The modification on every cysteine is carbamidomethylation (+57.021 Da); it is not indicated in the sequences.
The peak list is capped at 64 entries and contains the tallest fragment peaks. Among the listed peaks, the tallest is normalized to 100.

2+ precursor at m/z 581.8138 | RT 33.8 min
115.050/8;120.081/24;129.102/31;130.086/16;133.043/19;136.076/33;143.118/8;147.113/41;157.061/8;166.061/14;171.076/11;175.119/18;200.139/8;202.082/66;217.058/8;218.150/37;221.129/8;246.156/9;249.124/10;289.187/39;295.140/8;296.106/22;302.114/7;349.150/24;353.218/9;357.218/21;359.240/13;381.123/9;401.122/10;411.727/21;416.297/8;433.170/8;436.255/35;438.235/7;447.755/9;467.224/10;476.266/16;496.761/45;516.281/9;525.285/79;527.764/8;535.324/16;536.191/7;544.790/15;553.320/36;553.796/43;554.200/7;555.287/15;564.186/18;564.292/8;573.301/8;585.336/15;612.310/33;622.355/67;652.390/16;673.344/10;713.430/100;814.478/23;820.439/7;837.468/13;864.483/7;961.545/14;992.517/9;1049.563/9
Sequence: SNFTPAELRK
Reliability: firm
Close rivals: none in contention
Explained intensity: 30% | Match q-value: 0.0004 | Protein match: Importin subunit alpha (A0A0F7SWD6) | Order not shown by the fragments: S1-N2, P5-E7, L8-R9
Labelled peaks: 147.113 is y1 | 416.297 is y3 | 713.430 is y6 | 357.218 is y6(2+) | 814.478 is y7 | 961.545 is y8 | 202.082 is b2 | 349.150 is b3 | 129.102 is y1-H2O | 130.086 is y1-NH3 | 433.170 is b4-NH3 | 573.301 is parent-NH3(2+) | 120.081 is immonium F

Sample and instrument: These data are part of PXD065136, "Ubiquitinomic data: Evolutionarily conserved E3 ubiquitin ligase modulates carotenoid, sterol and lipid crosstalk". The sample analysed here came from Phaffia rhodozyma. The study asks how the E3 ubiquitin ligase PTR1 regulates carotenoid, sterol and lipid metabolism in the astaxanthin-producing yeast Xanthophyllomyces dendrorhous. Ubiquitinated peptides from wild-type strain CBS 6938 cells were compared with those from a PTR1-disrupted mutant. The sample: strain: CBS 6938; material: cells; time: 12 h culture; extract: K-ε-GG ubiquitin remnant peptide enrichment. The digestion used trypsin. Note that the data were acquired on Q Exactive HF-X with HCD fragmentation.